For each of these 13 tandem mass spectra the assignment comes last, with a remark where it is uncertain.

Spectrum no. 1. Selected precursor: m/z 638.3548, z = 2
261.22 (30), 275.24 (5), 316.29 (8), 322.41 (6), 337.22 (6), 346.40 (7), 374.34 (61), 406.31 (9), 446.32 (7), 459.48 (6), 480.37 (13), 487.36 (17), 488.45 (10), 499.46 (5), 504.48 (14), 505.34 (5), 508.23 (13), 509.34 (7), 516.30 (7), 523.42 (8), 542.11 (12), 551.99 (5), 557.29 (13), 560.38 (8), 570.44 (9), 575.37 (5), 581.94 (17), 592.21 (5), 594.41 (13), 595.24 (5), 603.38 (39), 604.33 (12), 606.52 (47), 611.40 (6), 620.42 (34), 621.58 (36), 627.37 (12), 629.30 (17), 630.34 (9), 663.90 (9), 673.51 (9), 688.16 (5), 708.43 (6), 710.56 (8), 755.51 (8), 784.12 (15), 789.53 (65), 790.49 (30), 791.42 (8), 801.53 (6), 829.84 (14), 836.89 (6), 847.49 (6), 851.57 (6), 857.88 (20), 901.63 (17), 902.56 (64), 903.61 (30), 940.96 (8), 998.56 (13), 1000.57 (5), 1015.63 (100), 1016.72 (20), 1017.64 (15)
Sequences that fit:
  LM(+15.99)ILWVEVEK	99%
Peak identities:
mz,ion
261.22,b2
346.40,a3
374.34,b3
459.48,a4
487.36,b4
504.48,y4
505.34,y4 isotope
581.94,y9^2+
603.38,y5
604.33,y5 isotope
629.30,parent-H2O^2+
673.51,b5
789.53,y6
790.49,y6 isotope
901.63,b7
902.56,y7
903.61,y7 isotope
1000.57,b8
1015.63,y8
1016.72,y8 isotope

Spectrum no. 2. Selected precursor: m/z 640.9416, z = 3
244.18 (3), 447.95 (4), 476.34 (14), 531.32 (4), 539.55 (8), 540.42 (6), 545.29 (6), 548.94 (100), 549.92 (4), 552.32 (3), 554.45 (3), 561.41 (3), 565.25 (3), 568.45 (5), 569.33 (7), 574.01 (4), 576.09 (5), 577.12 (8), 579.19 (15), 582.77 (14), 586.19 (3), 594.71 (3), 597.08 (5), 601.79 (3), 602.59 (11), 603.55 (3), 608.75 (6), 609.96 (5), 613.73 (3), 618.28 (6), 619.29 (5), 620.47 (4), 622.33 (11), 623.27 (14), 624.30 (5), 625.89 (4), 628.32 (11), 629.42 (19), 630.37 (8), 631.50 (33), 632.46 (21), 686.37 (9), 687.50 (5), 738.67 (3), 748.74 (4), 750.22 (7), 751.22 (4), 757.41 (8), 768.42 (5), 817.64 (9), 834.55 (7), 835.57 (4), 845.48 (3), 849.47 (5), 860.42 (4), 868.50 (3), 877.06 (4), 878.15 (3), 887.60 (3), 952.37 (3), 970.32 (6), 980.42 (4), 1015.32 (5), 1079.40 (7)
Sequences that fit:
  DATHNNDSDGHAGFSFTK	99%
Peak identities:
mz,ion
476.34,y9^2+
577.12,y11^2+
579.19,y16^3+
582.77,b11^2+
602.59,y17^3+
618.28,b12^2+
629.42,y5
630.37,y5 isotope
686.37,y6
757.41,y7
768.42,b7
817.64,y15^2+
970.32,b9

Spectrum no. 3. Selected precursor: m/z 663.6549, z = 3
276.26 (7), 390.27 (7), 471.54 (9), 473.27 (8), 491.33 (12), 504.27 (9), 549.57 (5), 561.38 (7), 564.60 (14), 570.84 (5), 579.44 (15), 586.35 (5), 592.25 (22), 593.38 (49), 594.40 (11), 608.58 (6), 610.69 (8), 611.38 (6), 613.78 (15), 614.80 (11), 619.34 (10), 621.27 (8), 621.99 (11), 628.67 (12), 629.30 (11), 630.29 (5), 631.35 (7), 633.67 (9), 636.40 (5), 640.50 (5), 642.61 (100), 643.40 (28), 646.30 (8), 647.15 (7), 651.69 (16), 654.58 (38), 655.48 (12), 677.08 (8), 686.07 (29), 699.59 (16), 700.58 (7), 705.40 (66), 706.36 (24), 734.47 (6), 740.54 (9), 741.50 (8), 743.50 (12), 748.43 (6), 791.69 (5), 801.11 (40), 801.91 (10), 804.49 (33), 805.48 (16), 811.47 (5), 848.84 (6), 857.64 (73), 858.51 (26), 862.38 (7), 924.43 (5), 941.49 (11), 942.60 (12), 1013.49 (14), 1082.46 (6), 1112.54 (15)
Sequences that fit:
  M(+15.99)KLDDENWHVLTTSQR	99%
Peak identities:
mz,ion
276.26,b2
390.27,y3
471.54,y8^2+
473.27,y4-H2O
491.33,y4
504.27,b4
564.60,y9^2+
592.25,y5
593.38,b9^2+
619.34,b5
621.27,y10^2+
642.61,b10^2+
677.08,y11-H2O^2+
686.07,y11^2+
699.59,b11^2+
705.40,y6
706.36,y6 isotope
734.47,y12-H2O^2+
743.50,y12^2+
748.43,b6
801.11,y13^2+
804.49,y7
805.48,y7 isotope
857.64,y14^2+
862.38,b7
941.49,y8

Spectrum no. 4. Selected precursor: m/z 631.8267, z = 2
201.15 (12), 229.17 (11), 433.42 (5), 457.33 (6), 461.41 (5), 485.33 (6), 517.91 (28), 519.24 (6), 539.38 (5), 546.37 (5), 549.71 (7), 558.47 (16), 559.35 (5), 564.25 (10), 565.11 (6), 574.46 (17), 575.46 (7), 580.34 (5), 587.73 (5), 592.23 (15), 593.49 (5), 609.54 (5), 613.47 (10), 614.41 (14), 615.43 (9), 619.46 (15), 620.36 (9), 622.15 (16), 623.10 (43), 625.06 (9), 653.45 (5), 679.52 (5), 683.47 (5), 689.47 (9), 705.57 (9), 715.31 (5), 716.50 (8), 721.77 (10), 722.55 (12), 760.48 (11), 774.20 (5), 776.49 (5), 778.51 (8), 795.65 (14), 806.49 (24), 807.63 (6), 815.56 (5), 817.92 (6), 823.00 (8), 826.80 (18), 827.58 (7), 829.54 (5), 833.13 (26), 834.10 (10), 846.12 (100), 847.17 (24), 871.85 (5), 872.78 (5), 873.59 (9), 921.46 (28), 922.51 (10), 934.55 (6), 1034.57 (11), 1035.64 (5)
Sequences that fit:
  DLLDTISDKDK	99%
Peak identities:
mz,ion
201.15,a2
229.17,b2
457.33,b4
461.41,y8^2+
517.91,y9^2+
574.46,y10^2+
592.23,y5
623.10,parent-H2O^2+
653.45,b6-H2O
806.49,y7
807.63,y7 isotope
873.59,b8
921.46,y8
922.51,y8 isotope
1034.57,y9
1035.64,y9 isotope

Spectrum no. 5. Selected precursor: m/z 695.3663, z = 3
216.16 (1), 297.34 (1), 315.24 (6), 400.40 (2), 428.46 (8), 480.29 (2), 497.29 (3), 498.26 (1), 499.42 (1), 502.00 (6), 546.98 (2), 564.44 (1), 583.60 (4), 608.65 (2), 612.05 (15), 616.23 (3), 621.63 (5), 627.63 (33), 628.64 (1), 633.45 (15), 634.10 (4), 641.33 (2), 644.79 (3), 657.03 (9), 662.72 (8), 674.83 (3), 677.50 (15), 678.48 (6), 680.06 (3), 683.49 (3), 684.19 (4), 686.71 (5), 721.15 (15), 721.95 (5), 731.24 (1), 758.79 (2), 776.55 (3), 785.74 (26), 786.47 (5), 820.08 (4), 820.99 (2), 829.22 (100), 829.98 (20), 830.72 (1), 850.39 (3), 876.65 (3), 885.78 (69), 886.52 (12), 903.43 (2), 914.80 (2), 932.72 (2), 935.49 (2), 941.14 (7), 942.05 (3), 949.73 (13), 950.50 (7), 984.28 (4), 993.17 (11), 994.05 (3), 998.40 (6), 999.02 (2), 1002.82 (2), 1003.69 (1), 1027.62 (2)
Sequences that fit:
  VSQLSESMGYPIQAIHVPK	99%
Peak identities:
mz,ion
315.24,b3
480.29,y4
497.29,b5-H2O
502.00,y9^2+
583.60,y10^2+
612.05,y11^2+
633.45,y17^3+
662.72,y18^3+
677.50,y12^2+
721.15,y13^2+
785.74,y14^2+
829.22,y15^2+
885.78,y16^2+
949.73,y17^2+
993.17,y18^2+

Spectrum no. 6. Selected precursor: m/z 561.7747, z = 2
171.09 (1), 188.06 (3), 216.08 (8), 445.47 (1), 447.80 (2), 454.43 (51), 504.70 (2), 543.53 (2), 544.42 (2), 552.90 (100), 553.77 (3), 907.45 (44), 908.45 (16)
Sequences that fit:
  NTPATNTFEK	60%
Peak identities:
mz,ion
188.06,a2
216.08,b2
454.43,y8^2+
552.90,parent-H2O^2+
907.45,y8
908.45,y8 isotope

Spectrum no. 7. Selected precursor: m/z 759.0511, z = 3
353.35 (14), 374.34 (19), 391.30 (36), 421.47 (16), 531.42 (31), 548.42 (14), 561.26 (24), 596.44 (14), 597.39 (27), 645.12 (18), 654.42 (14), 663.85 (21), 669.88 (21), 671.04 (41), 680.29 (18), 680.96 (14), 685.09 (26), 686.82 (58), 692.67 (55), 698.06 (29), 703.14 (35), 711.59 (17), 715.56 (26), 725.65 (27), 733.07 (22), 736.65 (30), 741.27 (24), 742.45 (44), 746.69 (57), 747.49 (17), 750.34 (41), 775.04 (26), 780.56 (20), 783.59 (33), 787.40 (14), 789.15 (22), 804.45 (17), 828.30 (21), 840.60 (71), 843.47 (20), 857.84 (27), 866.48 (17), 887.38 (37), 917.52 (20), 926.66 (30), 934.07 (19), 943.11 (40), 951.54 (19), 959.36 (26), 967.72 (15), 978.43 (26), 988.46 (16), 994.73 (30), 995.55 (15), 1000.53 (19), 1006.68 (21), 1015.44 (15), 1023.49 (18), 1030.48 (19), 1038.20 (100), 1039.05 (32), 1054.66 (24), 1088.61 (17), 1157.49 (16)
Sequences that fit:
  TVPEGILFGNQMALNEGLSER	99%
Peak identities:
mz,ion
391.30,y3
561.26,y5
597.39,b6
671.04,b13-H2O^2+
680.29,b13^2+
736.65,b14^2+
783.59,y14^2+
787.40,y7-NH3
804.45,y7
917.52,y8
943.11,b18^2+
988.46,y9
1038.20,y19^2+

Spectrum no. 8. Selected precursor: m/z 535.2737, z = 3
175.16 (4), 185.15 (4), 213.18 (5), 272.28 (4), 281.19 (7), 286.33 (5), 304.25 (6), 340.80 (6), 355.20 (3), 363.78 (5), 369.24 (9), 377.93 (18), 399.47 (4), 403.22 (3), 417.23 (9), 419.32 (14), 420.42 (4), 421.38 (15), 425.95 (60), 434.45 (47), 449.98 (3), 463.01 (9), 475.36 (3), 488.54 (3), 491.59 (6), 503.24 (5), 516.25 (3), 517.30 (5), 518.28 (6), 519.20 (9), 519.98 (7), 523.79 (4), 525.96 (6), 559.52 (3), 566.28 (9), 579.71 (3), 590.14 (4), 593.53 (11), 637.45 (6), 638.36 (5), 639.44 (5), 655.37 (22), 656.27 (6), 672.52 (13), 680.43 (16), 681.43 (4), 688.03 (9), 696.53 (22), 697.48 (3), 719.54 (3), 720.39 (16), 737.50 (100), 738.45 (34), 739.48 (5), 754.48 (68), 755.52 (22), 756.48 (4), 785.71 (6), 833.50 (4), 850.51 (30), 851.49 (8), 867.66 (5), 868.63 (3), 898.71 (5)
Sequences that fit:
  LVNVDNVLGNFDER	99%
Peak identities:
mz,ion
175.16,y1
185.15,a2
213.18,b2
286.33,y2-H2O
304.25,y2
377.93,b7^2+
419.32,y3
420.42,y3 isotope
425.95,y7^2+
434.45,b8^2+
463.01,b9^2+
475.36,y8^2+
566.28,y4
593.53,b11^2+
637.45,b6-H2O
655.37,b6
656.27,b6 isotope
680.43,y5
681.43,y5 isotope
696.53,y12^2+
720.39,y6-NH3
737.50,y6
738.45,y6 isotope
754.48,b7
755.52,b7 isotope
850.51,y7
851.49,y7 isotope
867.66,b8
868.63,b8 isotope

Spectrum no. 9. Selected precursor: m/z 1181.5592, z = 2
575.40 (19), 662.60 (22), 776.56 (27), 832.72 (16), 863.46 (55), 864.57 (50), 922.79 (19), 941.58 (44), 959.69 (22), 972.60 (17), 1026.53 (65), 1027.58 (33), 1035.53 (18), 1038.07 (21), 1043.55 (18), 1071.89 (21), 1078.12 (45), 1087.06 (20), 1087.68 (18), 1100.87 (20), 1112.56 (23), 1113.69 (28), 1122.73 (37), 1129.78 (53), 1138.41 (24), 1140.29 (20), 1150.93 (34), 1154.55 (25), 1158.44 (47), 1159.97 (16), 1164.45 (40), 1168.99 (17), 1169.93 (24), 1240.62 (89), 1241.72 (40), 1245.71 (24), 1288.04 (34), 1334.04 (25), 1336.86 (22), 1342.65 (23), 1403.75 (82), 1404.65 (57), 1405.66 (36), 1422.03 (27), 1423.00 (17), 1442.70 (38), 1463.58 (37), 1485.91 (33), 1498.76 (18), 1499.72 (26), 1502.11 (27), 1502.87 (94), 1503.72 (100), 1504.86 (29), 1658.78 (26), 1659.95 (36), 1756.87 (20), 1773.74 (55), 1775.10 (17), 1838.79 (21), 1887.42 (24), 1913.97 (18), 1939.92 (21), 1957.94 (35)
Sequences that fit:
  SSVESVDGVVYDVYSNANASTAK	90%
Peak identities:
mz,ion
662.60,y7
776.56,y8
863.46,y9
941.58,b10-H2O
959.69,b10
1026.53,y10
1027.58,y10 isotope
1122.73,b11
1138.41,y22^2+
1240.62,y12
1241.72,y12 isotope
1336.86,b13
1403.75,y13
1404.65,y13 isotope
1499.72,b14
1502.87,y14
1503.72,y14 isotope
1658.78,y16
1756.87,y17-NH3
1773.74,y17
1939.92,b19-NH3

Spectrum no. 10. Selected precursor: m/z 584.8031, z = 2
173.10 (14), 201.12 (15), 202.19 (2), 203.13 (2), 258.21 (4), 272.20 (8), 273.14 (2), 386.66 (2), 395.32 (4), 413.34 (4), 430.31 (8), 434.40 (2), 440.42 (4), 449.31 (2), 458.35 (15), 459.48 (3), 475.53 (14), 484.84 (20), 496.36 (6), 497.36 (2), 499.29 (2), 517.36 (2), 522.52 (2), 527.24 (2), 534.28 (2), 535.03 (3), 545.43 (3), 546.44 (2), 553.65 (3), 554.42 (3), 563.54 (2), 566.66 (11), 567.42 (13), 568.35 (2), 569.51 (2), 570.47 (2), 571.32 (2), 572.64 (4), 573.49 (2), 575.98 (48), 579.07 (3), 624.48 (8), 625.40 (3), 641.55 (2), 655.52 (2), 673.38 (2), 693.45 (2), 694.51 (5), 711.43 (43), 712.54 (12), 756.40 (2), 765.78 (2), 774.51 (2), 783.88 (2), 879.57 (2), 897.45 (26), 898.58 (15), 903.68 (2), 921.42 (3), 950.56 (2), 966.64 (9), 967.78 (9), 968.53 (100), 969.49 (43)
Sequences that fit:
  TVAWSQTFTK	99%
Peak identities:
mz,ion
173.10,a2
201.12,b2
272.20,b3
395.32,y3
430.31,a4
458.35,b4
459.48,b4 isotope
484.84,y8^2+
496.36,y4
497.36,y4 isotope
517.36,a5
545.43,b5
575.98,parent-H2O^2+
624.48,y5
625.40,y5 isotope
655.52,b6-H2O
673.38,b6
693.45,y6-H2O
711.43,y6
712.54,y6 isotope
756.40,b7-H2O
879.57,y7-H2O
897.45,y7
898.58,y7 isotope
921.42,b8
950.56,y8-H2O
968.53,y8
969.49,y8 isotope

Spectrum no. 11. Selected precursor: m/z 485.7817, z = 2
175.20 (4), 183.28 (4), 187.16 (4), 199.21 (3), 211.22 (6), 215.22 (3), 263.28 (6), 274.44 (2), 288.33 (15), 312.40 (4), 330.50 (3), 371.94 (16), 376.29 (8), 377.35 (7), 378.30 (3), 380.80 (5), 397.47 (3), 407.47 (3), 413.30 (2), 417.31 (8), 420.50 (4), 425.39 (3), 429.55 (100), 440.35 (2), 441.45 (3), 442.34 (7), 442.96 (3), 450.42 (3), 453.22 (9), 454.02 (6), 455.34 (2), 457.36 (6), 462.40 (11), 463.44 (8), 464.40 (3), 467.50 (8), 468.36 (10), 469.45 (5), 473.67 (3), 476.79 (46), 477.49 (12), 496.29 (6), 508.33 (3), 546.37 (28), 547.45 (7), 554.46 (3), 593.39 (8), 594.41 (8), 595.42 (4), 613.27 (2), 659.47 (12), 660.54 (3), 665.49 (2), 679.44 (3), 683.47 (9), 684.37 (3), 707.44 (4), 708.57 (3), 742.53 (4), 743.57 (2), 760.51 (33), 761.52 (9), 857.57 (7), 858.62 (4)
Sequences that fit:
  LPTIEELR	99%
Peak identities:
mz,ion
175.20,y1
183.28,a2
211.22,b2
288.33,y2
312.40,b3
371.94,y6-H2O^2+
417.31,y3
425.39,b4
429.55,y7^2+
476.79,parent-H2O^2+
546.37,y4
547.45,y4 isotope
554.46,b5
659.47,y5
660.54,y5 isotope
665.49,b6-H2O
683.47,b6
684.37,b6 isotope
742.53,y6-H2O
760.51,y6
761.52,y6 isotope
857.57,y7
858.62,y7 isotope

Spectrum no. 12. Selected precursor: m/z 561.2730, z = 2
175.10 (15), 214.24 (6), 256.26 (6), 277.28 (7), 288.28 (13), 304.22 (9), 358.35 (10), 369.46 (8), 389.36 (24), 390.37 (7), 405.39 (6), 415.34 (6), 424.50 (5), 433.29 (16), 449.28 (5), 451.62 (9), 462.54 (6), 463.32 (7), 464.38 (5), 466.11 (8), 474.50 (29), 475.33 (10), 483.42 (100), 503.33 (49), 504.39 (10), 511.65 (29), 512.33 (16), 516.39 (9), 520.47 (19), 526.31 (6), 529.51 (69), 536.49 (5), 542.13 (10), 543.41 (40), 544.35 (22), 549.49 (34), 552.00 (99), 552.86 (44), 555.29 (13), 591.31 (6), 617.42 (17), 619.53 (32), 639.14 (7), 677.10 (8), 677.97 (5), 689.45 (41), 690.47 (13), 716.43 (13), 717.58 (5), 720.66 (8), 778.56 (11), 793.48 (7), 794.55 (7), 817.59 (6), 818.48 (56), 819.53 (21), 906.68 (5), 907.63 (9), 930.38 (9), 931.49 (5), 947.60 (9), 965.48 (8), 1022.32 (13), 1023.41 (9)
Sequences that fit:
  VGM(+15.99)EWNTIR	99%
Peak identities:
mz,ion
175.10,y1
288.28,y2
304.22,b3
389.36,y3
390.37,y3 isotope
415.34,b4-H2O
433.29,b4
483.42,y7^2+
503.33,y4
504.39,y4 isotope
552.00,parent-H2O^2+
591.31,a5
689.45,y5
690.47,y5 isotope
716.43,b6-NH3
717.58,b6-NH3 isotope
818.48,y6
819.53,y6 isotope
930.38,b8-NH3
931.49,b8-NH3 isotope
947.60,b8 or y7-H2O
965.48,y7

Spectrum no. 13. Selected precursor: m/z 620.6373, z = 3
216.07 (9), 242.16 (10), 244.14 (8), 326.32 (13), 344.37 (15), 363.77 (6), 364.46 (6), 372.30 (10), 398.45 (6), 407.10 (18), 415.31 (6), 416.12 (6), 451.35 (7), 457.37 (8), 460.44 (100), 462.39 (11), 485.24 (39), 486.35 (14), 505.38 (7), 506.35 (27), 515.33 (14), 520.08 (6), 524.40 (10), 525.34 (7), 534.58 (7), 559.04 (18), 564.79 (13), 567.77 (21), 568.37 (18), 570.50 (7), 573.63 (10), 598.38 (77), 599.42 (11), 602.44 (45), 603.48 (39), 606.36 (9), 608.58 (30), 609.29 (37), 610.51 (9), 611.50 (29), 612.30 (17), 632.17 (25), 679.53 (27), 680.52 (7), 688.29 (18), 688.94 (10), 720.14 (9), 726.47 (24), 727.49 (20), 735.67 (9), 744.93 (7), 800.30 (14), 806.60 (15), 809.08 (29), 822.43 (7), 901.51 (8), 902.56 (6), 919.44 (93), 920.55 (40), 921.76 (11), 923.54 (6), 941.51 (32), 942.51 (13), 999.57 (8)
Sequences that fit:
  DQQIIQSQPSETTGAEK	99%
Peak identities:
mz,ion
216.07,a2
244.14,b2
363.77,b6^2+
372.30,b3
451.35,y9-H2O^2+
460.44,y9^2+
462.39,b8-H2O^2+
485.24,b4
486.35,b4 isotope
505.38,y5
520.08,b9^2+
524.40,y10^2+
567.77,y11^2+
598.38,b5
599.42,b5 isotope
606.36,y6
632.17,y12^2+
679.53,y13-H2O^2+
688.29,y13^2+
726.47,b6
744.93,y14^2+
809.08,y15^2+
822.43,y8
901.51,y9-H2O
919.44,y9
920.55,y9 isotope
923.54,b8-H2O
941.51,b8
942.51,b8 isotope

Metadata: Species in the dataset: Bathymodiolus thermophilus and Bathymodiolus azoricus. The digestion used trypsin. Fragment tolerance: 0.5 m/z.